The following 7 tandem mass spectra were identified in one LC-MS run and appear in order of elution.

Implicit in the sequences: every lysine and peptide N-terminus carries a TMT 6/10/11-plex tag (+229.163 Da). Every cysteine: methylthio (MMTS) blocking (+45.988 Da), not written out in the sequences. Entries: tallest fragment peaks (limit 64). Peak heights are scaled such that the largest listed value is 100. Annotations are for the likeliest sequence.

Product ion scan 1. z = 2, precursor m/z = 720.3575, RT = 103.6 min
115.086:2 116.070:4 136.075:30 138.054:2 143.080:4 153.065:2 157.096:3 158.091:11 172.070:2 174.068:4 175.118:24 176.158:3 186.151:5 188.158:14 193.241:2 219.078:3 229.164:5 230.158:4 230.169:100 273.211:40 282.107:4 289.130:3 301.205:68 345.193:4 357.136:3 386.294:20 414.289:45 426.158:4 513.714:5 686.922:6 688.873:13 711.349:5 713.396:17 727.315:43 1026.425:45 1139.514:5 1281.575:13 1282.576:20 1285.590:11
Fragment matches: 136.075: immonium Y; 158.091: y1-NH3; 172.070: int(GN); 175.118: y1; 219.078: int(SM); 230.169: whole tag; 273.211: a1; 289.130: y2-NH3; 301.205: b1; 357.136: int(PSDG); 386.294: a2; 414.289: b2; 513.714: y9 2+; 711.349: precursor-H2O 2+; 713.396: b5; 727.315: y6; 1026.425: y9; 1139.514: y10
Top candidate: AIPSDGNYSMR (very likely)

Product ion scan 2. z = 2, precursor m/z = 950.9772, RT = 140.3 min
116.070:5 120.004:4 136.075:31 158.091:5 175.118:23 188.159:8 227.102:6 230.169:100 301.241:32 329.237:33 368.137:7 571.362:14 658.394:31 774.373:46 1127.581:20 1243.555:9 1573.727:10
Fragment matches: 136.075: immonium Y; 158.091: y1-NH3; 175.118: y1; 227.102: int(PE); 230.169: whole tag; 301.241: a1; 329.237: b1; 571.362: b3; 658.394: b4; 774.373: y6; 1127.581: b8; 1243.555: y10
Top candidate: VLESPEQDYYSSVR (very likely)

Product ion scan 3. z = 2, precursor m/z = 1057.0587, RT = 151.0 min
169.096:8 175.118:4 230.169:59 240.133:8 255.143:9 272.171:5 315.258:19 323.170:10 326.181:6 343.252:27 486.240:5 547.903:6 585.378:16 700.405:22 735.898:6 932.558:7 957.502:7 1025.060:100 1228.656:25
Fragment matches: 175.118: y1; 230.169: whole tag; 240.133: int(PAA); 255.143: y2-NH3; 272.171: y2; 315.258: a1; 343.252: b1; 585.378: b3; 700.405: b4; 957.502: b6; 1025.060: precursor-CH4SO 2+; 1228.656: b9
Top candidate: ILEDQESALPAAM[Oxidation]VQPR (very likely)

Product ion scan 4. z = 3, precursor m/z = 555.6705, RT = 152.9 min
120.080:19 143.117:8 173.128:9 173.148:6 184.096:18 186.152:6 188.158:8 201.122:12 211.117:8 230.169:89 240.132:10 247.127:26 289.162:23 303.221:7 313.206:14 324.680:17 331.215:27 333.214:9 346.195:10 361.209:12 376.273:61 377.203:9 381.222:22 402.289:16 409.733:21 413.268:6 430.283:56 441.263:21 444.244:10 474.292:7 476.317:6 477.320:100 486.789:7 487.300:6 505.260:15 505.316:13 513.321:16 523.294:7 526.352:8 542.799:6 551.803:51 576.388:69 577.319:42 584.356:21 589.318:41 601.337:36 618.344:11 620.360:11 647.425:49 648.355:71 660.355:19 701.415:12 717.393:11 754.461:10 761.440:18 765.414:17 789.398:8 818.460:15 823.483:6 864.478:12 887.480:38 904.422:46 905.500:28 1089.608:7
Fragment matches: 173.128: int(SL-CO); 201.122: int(SL); 230.169: whole tag; 303.221: a1; 331.215: b1; 376.273: y1; 402.289: a2; 430.283: b2; 477.320: y2; 513.321: b3-CH4SO; 576.388: y3; 577.319: b3; 584.356: b4-CH4SO; 620.360: a4; 647.425: y4; 648.355: b4; 754.461: b6-CH4SO; 761.440: b5; 818.460: b6; 887.480: b7-H2O; 1089.608: b9
Top candidate: TVM[Oxidation]ALGSLAVTK (near certain)

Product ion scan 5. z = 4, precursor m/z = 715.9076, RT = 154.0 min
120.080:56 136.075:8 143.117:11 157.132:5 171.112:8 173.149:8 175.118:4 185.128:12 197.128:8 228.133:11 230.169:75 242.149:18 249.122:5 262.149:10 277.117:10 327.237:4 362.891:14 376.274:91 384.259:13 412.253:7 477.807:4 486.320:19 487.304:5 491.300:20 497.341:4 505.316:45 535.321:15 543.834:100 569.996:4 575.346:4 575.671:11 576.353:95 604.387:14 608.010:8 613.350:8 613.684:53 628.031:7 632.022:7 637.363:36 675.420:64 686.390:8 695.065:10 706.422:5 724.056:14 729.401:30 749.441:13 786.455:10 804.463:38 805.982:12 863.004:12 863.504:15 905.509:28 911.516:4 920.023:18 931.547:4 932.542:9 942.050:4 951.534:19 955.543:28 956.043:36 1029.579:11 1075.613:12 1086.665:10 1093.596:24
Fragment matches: 120.080: immonium F; 143.117: int(VA-CO); 171.112: int(VA); 197.128: int(PV); 228.133: int(NL); 230.169: whole tag; 249.122: int(FE-CO); 277.117: int(FE); 362.891: b5 3+; 376.274: y1; 477.807: b4-NH3 2+; 486.320: b4 2+; 487.304: y2-H2O; 505.316: y2; 535.321: b5-NH3 2+; 543.834: b5 2+; 575.671: b11 3+; 576.353: y3; 613.684: b12 3+; 637.363: b13 3+; 675.420: y4; 686.390: b14 3+; 729.401: b15 3+; 749.441: b9 2+; 786.455: y5-H2O; 804.463: y5; 805.982: b10 2+; 863.004: b11 2+; 863.504: b11 2+ 13C; 911.516: b12-NH3 2+; 920.023: b12 2+; 951.534: y6; 955.543: b13 2+; 956.043: b13 2+ 13C; 1086.665: b5; 1093.596: b15 2+
Top candidate: LRKDDPVTNLNNAFEVAEK (near certain)

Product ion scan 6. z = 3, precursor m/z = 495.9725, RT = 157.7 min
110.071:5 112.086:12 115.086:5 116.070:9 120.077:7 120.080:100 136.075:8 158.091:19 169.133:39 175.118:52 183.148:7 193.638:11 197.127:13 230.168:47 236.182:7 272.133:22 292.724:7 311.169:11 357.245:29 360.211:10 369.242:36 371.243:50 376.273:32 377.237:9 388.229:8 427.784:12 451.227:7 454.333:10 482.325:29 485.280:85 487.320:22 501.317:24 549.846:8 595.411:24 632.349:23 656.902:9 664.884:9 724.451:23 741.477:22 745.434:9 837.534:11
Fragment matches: 112.086: immonium R-NH3; 120.080: immonium F; 158.091: y1-NH3; 169.133: int(PV-CO); 175.118: y1; 193.638: b1 2+; 197.127: int(PV); 230.168: whole tag; 272.133: y2-NH3; 311.169: int(PVN); 371.243: b4 2+; 388.229: y3; 427.784: b5 2+; 482.325: b2-NH3; 485.280: y4; 501.317: b6 2+; 549.846: b7 2+; 595.411: b3-NH3; 632.349: y5; 724.451: b4-NH3; 741.477: b4; 745.434: y6; 837.534: b5-NH3
Top candidate: RLLELFPVNR (near certain)

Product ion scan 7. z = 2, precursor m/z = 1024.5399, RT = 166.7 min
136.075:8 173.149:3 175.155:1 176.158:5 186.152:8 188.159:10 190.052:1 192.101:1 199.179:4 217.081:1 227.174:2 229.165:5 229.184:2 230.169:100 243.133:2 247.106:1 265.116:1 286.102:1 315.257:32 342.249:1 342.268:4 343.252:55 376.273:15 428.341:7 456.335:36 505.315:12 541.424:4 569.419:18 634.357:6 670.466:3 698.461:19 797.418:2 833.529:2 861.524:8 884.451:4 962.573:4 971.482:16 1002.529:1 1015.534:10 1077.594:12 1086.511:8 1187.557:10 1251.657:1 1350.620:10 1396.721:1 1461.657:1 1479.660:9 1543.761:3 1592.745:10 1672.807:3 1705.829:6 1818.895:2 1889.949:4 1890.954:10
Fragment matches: 136.075: immonium Y; 199.179: int(LL-CO); 217.081: int(TD); 227.174: int(LL); 230.169: whole tag; 243.133: int(LE); 247.106: int(YT-H2O); 265.116: int(YT); 315.257: a1; 343.252: b1; 376.273: y1; 428.341: a2; 456.335: b2; 505.315: y2; 541.424: a3; 569.419: b3; 634.357: y3; 670.466: a4; 698.461: b4; 797.418: y4; 833.529: a5; 861.524: b5; 884.451: y5; 962.573: b6; 971.482: y6; 1015.534: precursor-H2O 2+; 1077.594: b7; 1086.511: y7; 1187.557: y8; 1251.657: b9; 1350.620: y9; 1396.721: b10-H2O; 1461.657: y10-H2O; 1479.660: y10; 1543.761: b11; 1592.745: y11; 1672.807: b12; 1705.829: y12
Top candidate: LLLEYTDSSYEEK (near certain)

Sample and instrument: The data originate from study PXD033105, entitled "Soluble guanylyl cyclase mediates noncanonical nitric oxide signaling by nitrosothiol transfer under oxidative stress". The study covers Mus musculus and Rattus norvegicus. The study asks how soluble guanylyl cyclase (GC1) alpha subunit transfers nitrosothiols to other proteins (transnitrosation) under oxidative stress, including to oxidized thioredoxin 1 and RhoA. Cysteine S-nitrosation targets were identified by TMT-labelled quantitative proteomics with biotin-switch enrichment of modified peptides. Enzyme: trypsin. The peptides were measured on Q Exactive HF.